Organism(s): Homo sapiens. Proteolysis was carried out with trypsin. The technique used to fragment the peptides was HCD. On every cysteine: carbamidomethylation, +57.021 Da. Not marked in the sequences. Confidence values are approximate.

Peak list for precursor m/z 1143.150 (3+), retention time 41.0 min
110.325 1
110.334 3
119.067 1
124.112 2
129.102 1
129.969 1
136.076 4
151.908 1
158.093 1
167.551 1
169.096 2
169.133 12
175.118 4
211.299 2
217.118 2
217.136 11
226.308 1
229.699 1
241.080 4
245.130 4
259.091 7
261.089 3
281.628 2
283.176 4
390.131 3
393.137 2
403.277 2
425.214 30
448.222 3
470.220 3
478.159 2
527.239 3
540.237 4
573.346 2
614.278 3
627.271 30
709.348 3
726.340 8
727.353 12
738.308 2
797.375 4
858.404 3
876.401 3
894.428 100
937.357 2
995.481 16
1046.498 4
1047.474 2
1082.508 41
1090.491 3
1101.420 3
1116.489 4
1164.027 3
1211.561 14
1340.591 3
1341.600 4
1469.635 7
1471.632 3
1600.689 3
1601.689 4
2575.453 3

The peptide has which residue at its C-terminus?
The residue is arginine (R).

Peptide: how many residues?
30 amino acid residues.

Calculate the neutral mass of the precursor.
It comes to 3426.428 Da, via (m/z − 1.00728) × 3.

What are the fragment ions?
136.076 imm(Y), 158.093 y1-NH3, 169.096 internal PA, 175.118 y1, 217.136 a2, 241.080 internal EE-H2O, 245.130 b2, 259.091 internal EE, 261.089 internal ME, 283.176 internal PGK, 390.131 internal MEE, 393.137 internal YDN, 425.214 y3, 470.220 internal PAVSD, 540.237 y4, 614.278 internal PGKEDS, 627.271 y5, 726.340 y6, 738.308 b6, 797.375 y7, 894.428 y8, 937.357 b8-NH3, 995.481 y9, 1082.508 y10, 1101.420 b9, 1164.027 y21²⁺, 1211.561 y11, 1340.591 y12, 1341.600 y12 M+1, 1469.635 y13, 1600.689 y14, 1601.689 y14 M+1

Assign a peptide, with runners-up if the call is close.
LMYDNTSEM(ox)PGKEDSIMEEESTPAVSDYSR
Reliability: 0.98
Not ruled out: n/a